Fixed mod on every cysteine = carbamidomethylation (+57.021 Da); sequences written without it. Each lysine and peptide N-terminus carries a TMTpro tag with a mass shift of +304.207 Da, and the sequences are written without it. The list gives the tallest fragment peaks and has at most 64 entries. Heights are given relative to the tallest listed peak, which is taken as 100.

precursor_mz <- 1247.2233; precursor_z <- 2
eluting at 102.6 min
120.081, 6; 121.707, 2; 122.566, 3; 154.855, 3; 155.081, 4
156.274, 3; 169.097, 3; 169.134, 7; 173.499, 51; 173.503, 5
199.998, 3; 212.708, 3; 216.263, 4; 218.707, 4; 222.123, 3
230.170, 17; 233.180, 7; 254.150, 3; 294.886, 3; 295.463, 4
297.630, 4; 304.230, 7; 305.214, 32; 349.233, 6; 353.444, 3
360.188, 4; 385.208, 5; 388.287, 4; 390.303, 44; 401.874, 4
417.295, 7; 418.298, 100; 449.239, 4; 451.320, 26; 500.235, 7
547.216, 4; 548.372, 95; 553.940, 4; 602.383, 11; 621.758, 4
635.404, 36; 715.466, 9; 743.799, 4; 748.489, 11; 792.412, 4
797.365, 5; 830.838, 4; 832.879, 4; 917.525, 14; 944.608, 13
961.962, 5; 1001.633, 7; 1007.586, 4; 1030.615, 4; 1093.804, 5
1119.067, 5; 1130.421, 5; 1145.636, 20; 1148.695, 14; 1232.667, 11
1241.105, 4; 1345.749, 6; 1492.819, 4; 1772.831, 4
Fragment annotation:
b1: 418.298
y2: 548.372
a1: 390.303
y3: 635.404
tag ion: 305.214
y1: 451.320
b8: 1145.636
b6: 917.525
y8: 1148.695
y6: 944.608
y4: 748.489
b3: 602.383
b9: 1232.667
b4: 715.466
y7: 1001.633
internal PSISD: 500.235
b10: 1345.749
imm(F): 120.081
internal PSIS: 385.208
b7: 1030.615
b11: 1492.819
internal GP: 155.081
internal GPV: 254.150
Peptide matches:
* LPSISDLDSIFGPVLSPK [99%]
Modified residues: only the fixed ones
Formula: C103[13C]14H191N21[15N]4O33
Theoretical neutral mass: 2492.4387 Da
Error: -2.7 ppm
Intensity explained: 67%
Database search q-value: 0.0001

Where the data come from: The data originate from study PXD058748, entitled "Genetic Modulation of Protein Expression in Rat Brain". organism=Rattus norvegicus. Sample conditions: material: whole brain. Digestion enzyme: trypsin. Fragment spectra were generated by HCD and measured on Orbitrap Fusion.